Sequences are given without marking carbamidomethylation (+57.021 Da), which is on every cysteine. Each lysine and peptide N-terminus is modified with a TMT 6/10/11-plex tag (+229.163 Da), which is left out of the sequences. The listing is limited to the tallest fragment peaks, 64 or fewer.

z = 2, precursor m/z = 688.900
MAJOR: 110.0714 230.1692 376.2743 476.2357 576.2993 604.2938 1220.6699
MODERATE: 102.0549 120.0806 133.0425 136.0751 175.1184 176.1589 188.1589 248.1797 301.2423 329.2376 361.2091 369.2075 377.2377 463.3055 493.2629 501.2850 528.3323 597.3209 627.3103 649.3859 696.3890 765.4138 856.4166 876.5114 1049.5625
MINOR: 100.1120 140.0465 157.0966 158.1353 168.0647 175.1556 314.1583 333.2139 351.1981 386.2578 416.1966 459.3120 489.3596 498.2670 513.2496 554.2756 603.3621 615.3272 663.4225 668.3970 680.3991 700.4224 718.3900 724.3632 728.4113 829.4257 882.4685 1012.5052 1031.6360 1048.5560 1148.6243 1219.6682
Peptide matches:
1) VGDGGIWSK 99%
Modifications: only the fixed ones | Formula: C57[13C]8H103N13[15N]2O17 | Monoisotopic mass: 1375.7865 Da | Matched intensity: 32% | Bonds covered: 7 of 8 | Protein: Uncharacterized protein (NEMVEDRAFT_v1g243799, A7S9P5) | Protein positions: 113-121 | Taxon: Nematostella vectensis | Order not fixed by the main ion series: none
Peak assignments: 376.27 [y1], 463.31 [y2], 649.39 [y3], 876.51 [y6], 1048.56 [y8], 329.24 [b1], 386.26 [b2], 501.29 [b3], 615.33 [b5], 728.41 [b6], 597.32 [b5-H2O], 301.24 [a1], 230.17 [intact tag]

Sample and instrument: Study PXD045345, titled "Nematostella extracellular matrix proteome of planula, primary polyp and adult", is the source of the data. Species of origin: Nematostella vectensis. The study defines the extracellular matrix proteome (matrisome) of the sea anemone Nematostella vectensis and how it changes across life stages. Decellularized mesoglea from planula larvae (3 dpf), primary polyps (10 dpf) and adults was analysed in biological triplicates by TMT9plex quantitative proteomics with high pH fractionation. Recorded for this sample: material: decellularized mesoglea (extracellular matrix). The protease here was trypsin. Run on Q Exactive.